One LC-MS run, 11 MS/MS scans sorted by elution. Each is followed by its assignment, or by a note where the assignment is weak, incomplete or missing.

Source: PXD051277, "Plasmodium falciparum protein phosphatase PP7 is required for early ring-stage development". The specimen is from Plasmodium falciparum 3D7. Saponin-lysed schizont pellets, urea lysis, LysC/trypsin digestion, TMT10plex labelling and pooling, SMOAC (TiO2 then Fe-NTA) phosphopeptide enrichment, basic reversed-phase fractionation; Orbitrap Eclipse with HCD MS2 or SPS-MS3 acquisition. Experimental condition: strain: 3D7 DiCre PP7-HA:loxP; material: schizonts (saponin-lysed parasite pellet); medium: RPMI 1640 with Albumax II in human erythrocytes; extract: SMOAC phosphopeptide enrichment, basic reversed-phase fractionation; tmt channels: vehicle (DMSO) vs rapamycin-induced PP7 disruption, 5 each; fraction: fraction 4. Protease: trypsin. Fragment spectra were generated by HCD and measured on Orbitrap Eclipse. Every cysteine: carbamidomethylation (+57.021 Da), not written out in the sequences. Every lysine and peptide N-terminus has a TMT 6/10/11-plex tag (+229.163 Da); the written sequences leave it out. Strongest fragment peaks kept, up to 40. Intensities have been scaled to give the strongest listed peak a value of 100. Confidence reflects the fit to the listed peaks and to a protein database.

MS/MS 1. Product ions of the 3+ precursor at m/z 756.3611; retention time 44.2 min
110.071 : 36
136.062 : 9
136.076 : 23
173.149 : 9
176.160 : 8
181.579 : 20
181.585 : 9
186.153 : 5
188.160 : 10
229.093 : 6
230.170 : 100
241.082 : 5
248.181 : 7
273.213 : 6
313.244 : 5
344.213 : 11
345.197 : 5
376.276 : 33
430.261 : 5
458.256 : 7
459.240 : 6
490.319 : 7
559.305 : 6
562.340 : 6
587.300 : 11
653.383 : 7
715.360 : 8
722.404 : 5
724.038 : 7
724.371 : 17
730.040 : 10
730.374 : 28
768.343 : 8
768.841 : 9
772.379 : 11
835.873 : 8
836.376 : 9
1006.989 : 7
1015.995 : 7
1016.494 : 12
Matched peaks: 376.276 [y1 +K], 490.319 [y2 +N], 653.383 [y3 +Y], 344.213 [b1 +N], 458.256 [b2 +N], 587.300 [b3 +E], 715.360 [b4 +Q], 772.379 [b5 +G], 722.404 [y4-H3PO4], 768.343 [y10-NH3(2+)], 430.261 [a2], 559.305 [a3], 136.076 [imm. Y], 230.170 [intact tag], 768.841 [y10-NH3(2+) iso1]
ID: NNEQGPYMQRS[Phospho]YNK
Certainty: 85%
Lower-ranked matches: NNEQGPY[Phospho]MQRSYNK (10%)
The peaks do not settle the modification site.
Explained intensity: 49%
Source protein: RNA-binding protein, putative (PF3D7_1360900.1, C0H5J5)
Stretches of unproven order: P6-S11

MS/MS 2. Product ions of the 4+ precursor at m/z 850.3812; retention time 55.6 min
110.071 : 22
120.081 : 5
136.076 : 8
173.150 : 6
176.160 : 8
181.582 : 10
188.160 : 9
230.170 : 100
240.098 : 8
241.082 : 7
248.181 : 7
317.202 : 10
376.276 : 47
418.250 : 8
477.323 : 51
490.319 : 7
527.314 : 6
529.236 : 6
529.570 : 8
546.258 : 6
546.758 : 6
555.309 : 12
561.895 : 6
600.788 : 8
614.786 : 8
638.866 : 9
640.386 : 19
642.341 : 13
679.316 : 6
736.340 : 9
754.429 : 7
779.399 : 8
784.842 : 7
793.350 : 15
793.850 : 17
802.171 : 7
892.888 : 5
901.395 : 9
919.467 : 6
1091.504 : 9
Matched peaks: 376.276 [y1 +K], 477.323 [y2 +T], 640.386 [y3 +Y], 754.429 [y4 +N], 317.202 [b1 +S], 418.250 [b2 +T], 555.309 [b3 +H], 642.341 [b4 +S], 779.399 [b5 +H], 561.895 [b12(3+)], 1091.504 [b8-H3PO4], 546.258 [b8-H3PO4(2+)], 614.786 [b9-H3PO4(2+)], 793.350 [b12-H3PO4(2+)], 527.314 [a3], 110.071 [imm. H], 120.081 [imm. F], 136.076 [imm. Y], 230.170 [intact tag], 546.758 [b8-H3PO4(2+) iso1], 793.850 [b12-H3PO4(2+) iso1]
ID: STHSHQS[Phospho]DHQNDFSLQQEDNNYTK
Certainty: 99%
Explained intensity: 73%
Source protein: acetate--CoA ligase (PF3D7_0627800, C6KTB4)
Stretches of unproven order: Q6-D12, F13-N20

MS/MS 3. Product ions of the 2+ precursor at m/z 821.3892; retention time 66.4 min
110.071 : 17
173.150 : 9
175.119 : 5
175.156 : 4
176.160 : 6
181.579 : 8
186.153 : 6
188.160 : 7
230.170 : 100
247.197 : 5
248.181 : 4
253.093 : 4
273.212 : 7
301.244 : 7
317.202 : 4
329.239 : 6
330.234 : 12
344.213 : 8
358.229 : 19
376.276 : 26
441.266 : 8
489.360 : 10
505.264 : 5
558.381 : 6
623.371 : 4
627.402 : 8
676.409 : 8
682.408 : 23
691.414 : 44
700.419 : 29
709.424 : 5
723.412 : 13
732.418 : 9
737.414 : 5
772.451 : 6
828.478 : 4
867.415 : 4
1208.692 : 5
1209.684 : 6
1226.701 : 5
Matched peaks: 376.276 [y1 +K], 489.360 [y2 +L], 358.229 [b1 +Q], 505.264 [b2 +M[Oxidation]], 558.381 [y3-H3PO4], 441.266 [b2-CH4SO], 330.234 [a1], 230.170 [intact tag]
ID: QM[Oxidation]LS[Phospho]NSS[Phospho]LK
Certainty: 50%
Lower-ranked matches: QM[Oxidation]LSNS[Phospho]S[Phospho]LK (35%); QM[Oxidation]LS[Phospho]NS[Phospho]SLK (10%)
The peaks do not settle the modification site.
Source protein: Eukaryotic translation initiation factor 5B (PF3D7_0607000, C6KSR8)

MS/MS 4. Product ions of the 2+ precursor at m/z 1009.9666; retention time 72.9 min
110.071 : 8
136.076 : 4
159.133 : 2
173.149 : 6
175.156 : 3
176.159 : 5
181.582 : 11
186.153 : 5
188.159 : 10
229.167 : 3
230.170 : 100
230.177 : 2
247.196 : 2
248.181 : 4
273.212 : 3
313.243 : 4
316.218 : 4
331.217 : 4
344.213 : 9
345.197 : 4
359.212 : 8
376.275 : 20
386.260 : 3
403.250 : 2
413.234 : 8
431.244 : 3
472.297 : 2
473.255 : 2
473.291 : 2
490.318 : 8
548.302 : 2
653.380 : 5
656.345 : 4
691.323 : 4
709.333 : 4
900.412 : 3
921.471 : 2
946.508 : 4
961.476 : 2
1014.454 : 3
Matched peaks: 376.275 [y1 +K], 490.318 [y2 +N], 653.380 [y3 +Y], 344.213 [b1 +N], 431.244 [b2 +S], 709.333 [b4 +YD], 473.291 [y2-NH3], 413.234 [b2-H2O], 691.323 [b4-H2O], 316.218 [a1], 403.250 [a2], 136.076 [imm. Y], 230.170 [intact tag]
ID: NSYDT[Phospho]NSFQYNK
Certainty: 55%
Lower-ranked matches: NSYDTNS[Phospho]FQYNK (40%)
The peaks do not settle the modification site.
Source protein: Uncharacterized protein (PF3D7_0822900, Q8IB63)

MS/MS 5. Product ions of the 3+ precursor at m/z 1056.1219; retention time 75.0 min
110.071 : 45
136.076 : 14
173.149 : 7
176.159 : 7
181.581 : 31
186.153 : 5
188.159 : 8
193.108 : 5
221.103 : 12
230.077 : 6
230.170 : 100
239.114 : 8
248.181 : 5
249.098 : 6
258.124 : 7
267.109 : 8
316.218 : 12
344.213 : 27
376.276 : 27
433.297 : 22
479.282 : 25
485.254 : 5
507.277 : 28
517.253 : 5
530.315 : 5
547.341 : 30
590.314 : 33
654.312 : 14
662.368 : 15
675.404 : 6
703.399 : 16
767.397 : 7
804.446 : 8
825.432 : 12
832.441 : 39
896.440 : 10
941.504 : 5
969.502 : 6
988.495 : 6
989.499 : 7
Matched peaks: 376.276 [y1 +K], 433.297 [y2 +G], 547.341 [y3 +N], 662.368 [y4 +D], 825.432 [y5 +Y], 988.495 [y6 +Y], 344.213 [b1 +N], 507.277 [b2 +Y], 654.312 [b3 +M[Oxidation]], 767.397 [b4 +I], 896.440 [b5 +E], 517.253 [b6(2+) +H], 530.315 [y3-NH3], 590.314 [b3-CH4SO], 703.399 [b4-CH4SO], 832.441 [b5-CH4SO], 969.502 [b6-CH4SO], 316.218 [a1], 479.282 [a2], 230.077 [int(ND)], 239.114 [int(EH-CO)], 249.098 [int(EH-H2O)], 267.109 [int(EH)], 110.071 [imm. H], 136.076 [imm. Y], 230.170 [intact tag], 989.499 [y6 iso1]
ID: NYM[Oxidation]IEHT[Phospho]ANDDNSSFNYYDNGK
Certainty: 50%
Lower-ranked matches: NYM[Oxidation]IEHTANDDNSS[Phospho]FNYYDNGK (25%); NYM[Oxidation]IEHTANDDNS[Phospho]SFNYYDNGK (25%)
The peaks do not settle the modification site.
Source protein: Uncharacterized protein (PF3D7_0212500, O96205)

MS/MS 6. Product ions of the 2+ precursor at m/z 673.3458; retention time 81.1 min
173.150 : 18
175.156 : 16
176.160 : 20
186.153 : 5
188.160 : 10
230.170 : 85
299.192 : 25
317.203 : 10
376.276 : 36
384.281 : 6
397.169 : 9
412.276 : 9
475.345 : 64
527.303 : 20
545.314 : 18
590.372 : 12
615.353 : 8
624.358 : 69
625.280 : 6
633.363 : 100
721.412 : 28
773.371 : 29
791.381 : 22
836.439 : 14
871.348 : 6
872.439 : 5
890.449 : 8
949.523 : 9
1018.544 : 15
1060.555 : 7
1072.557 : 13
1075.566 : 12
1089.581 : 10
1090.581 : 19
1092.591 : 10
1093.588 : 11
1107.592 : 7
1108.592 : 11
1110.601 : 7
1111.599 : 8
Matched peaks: 376.276 [y1 +K], 475.345 [y2 +V], 590.372 [y3 +D], 721.412 [y4 +M], 836.439 [y5 +D], 949.523 [y6 +L], 397.169 [b1 +S[Phospho]], 625.280 [b3 +LD], 871.348 [b5 +MD], 412.276 [b2-H3PO4], 527.303 [b3-H3PO4], 773.371 [b5-H3PO4], 872.439 [b6-H3PO4], 624.358 [p-H3PO4(2+)], 230.170 [intact tag]
ID: S[Phospho]LDMDVK
Certainty: 99%
Explained intensity: 50%
Source protein: Uncharacterized protein (PF3D7_0508900, Q8I414)
Stretches of unproven order: none

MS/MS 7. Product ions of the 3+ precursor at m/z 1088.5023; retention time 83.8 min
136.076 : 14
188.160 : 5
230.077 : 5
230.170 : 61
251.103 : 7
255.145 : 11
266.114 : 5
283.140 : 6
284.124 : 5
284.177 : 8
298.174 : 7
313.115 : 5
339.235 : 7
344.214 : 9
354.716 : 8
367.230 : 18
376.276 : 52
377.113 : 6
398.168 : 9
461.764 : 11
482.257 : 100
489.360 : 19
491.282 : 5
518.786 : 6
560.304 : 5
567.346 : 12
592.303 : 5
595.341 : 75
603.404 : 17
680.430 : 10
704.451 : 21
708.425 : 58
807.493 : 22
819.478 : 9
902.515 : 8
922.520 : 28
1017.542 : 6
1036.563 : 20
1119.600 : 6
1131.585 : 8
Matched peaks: 376.276 [y1 +K], 489.360 [y2 +I], 603.404 [y3 +N], 704.451 [y4 +T], 819.478 [y5 +D], 367.230 [b1 +H], 482.257 [b2 +D], 595.341 [b3 +I], 298.174 [b3(2+)], 708.425 [b4 +I], 354.716 [b4(2+)], 807.493 [b5 +V], 922.520 [b6 +D], 461.764 [b6(2+)], 1036.563 [b7 +N], 518.786 [b7(2+)], 592.303 [b8(2+) +M[Oxidation]], 344.214 [y4-NH3(2+)], 902.515 [y6-CH4SO], 1017.542 [y7-CH4SO], 1131.585 [y8-CH4SO], 1119.600 [b8-CH4SO], 339.235 [a1], 567.346 [a3], 680.430 [a4], 230.077 [int(DN)], 377.113 [int(DNM[Oxidation])], 136.076 [imm. Y], 230.170 [intact tag]
ID: HDIIVDNM[Oxidation]VNS[Phospho]VDYQNDM[Oxidation]DTNIK
Certainty: 75%
Lower-ranked matches: HDIIVDNM[Oxidation]VNSVDY[Phospho]QNDM[Oxidation]DTNIK (25%)
The peaks do not settle the modification site.
Source protein: Uncharacterized protein (PF3D7_0308300, O77324)

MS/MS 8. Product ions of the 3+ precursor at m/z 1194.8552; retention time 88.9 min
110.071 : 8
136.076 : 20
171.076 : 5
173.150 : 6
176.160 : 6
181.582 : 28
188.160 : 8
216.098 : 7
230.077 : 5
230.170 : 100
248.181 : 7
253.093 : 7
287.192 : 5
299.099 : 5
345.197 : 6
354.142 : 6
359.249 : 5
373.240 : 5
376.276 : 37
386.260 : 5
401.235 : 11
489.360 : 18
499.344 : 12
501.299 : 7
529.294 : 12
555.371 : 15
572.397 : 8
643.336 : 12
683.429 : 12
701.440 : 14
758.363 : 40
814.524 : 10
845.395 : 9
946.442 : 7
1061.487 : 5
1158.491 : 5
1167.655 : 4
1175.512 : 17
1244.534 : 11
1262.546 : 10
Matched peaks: 376.276 [y1 +K], 489.360 [y2 +L], 287.192 [b1 +G], 401.235 [b2 +N], 529.294 [b3 +Q], 643.336 [b4 +N], 758.363 [b5 +D], 845.395 [b6 +S], 946.442 [b7 +T], 1175.512 [b9 +ND], 1262.546 [b10 +S], 359.249 [y1-NH3], 572.397 [y3-CH4SO], 701.440 [y4-CH4SO], 814.524 [y5-CH4SO], 1158.491 [b9-NH3], 1244.534 [b10-H2O], 373.240 [a2], 501.299 [a3], 216.098 [int(TN)], 230.077 [int(ND)], 136.076 [imm. Y], 230.170 [intact tag]
ID: GNQNDSTNDSIYNTSSNNS[Phospho]SNT[Phospho]LEM[Oxidation]LK
Certainty: 10%
Lower-ranked matches: GNQNDSTNDSIYNTSSNNSS[Phospho]NT[Phospho]LEM[Oxidation]LK (5%); GNQNDSTNDSIYNTS[Phospho]SNNSSNT[Phospho]LEM[Oxidation]LK (5%); GNQNDSTNDSIYNTSS[Phospho]NNSSNT[Phospho]LEM[Oxidation]LK (5%); another sequence or form (75%)
The peaks do not settle the modification site.

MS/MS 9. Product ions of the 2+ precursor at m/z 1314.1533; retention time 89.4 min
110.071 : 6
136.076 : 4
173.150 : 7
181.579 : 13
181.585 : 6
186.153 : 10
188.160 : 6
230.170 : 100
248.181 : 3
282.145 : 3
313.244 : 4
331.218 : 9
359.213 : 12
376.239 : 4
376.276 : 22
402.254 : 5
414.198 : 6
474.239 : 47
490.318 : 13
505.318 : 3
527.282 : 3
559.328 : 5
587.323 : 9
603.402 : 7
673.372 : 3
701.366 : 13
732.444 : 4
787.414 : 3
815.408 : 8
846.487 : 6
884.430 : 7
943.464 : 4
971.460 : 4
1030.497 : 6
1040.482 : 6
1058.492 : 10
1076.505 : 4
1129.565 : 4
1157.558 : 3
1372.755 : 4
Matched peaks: 376.276 [y1 +K], 490.318 [y2 +N], 603.402 [y3 +L], 732.444 [y4 +E], 846.487 [y5 +N], 1372.755 [y10], 359.213 [b1 +E], 474.239 [b2 +D], 587.323 [b3 +L], 701.366 [b4 +N], 815.408 [b5 +N], 884.430 [b6-H3PO4], 971.460 [b7-H3PO4], 1058.492 [b8-H3PO4], 1157.558 [b9-H3PO4], 331.218 [a1], 559.328 [a3], 673.372 [a4], 787.414 [a5], 414.198 [int(PTTN)], 527.282 [int(PTTNI)], 230.170 [intact tag]
ID: EDLNNS[Phospho]SSVPTTNINELNK
Certainty: 35%
Lower-ranked matches: EDLNNSSS[Phospho]VPTTNINELNK (25%); EDLNNSS[Phospho]SVPTTNINELNK (20%); EDLNNSSSVPTT[Phospho]NINELNK (10%)
The peaks do not settle the modification site.
Source protein: Serine/threonine-protein phosphatase (PF3D7_1018200, C6S3C9)

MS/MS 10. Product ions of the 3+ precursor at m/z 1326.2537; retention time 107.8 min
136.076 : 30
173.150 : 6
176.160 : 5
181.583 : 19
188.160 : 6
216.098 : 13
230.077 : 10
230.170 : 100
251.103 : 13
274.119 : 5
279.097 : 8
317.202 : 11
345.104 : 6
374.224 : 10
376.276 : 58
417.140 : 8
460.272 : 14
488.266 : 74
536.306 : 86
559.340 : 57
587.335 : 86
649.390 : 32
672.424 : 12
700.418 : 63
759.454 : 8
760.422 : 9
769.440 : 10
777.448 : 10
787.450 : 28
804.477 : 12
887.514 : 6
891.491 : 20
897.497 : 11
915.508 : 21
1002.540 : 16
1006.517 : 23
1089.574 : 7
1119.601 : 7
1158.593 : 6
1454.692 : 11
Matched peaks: 376.276 [y1 +K], 536.306 [y2 +C], 649.390 [y3 +I], 777.448 [y4 +Q], 891.491 [y5 +N], 1006.517 [y6 +D], 1119.601 [y7 +I], 317.202 [b1 +S], 374.224 [b2 +G], 488.266 [b3 +N], 587.335 [b4 +V], 700.418 [b5 +L], 787.450 [b6 +S], 915.508 [b7 +Q], 1002.540 [b8 +S], 1089.574 [b9 +S], 1454.692 [b12 +SYD], 760.422 [y4-NH3], 769.440 [b6-H2O], 897.497 [b7-H2O], 1158.593 [b10-H2O], 460.272 [a3], 559.340 [a4], 672.424 [a5], 759.454 [a6], 887.514 [a7], 216.098 [int(SQ)], 230.077 [int(ND)], 251.103 [int(SY)], 279.097 [int(YD)], 345.104 [int(DND)], 136.076 [imm. Y], 230.170 [intact tag]
ID: SGNVLSQSSSYDYITNS[Phospho]DGNDNDDIDNQICK
Certainty: 40%
Lower-ranked matches: SGNVLSQSSSYDYIT[Phospho]NSDGNDNDDIDNQICK (25%); SGNVLSQSSSYDY[Phospho]ITNSDGNDNDDIDNQICK (20%); SGNVLSQSSS[Phospho]YDYITNSDGNDNDDIDNQICK (5%)
The peaks do not settle the modification site.
Source protein: Trafficking protein particle complex subunit 8, putative (PF3D7_0505100, Q8I451)

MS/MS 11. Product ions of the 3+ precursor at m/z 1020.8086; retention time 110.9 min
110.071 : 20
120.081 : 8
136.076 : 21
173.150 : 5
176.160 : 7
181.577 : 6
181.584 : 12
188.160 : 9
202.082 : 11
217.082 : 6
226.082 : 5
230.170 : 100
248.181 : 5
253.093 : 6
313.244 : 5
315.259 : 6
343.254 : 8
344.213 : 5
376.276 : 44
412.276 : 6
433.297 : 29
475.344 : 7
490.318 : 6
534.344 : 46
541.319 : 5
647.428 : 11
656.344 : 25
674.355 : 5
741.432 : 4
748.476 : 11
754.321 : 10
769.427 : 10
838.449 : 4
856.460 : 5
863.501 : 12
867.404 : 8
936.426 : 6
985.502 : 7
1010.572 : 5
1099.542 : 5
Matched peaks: 376.276 [y1 +K], 433.297 [y2 +G], 534.344 [y3 +T], 647.428 [y4 +I], 748.476 [y5 +T], 863.501 [y6 +D], 1010.572 [y7 +F], 343.254 [b1 +I], 754.321 [b4 +S[Phospho]ED], 867.404 [b5 +I], 412.276 [b2-H3PO4], 541.319 [b3-H3PO4], 656.344 [b4-H3PO4], 769.427 [b5-H3PO4], 856.460 [b6-H3PO4], 936.426 [b6-H2O], 985.502 [b7-H3PO4], 1099.542 [b8-H3PO4], 315.259 [a1], 202.082 [int(NS)], 217.082 [int(SE)], 120.081 [imm. F], 136.076 [imm. Y], 230.170 [intact tag]
ID: IS[Phospho]EDISENSNSSYNSNFDTITGK
Certainty: 99%
Explained intensity: 78%
Source protein: Sphingomyelin phosphodiesterase (PF3D7_1238600, Q8I537)
Stretches of unproven order: S2-D4, S6-N16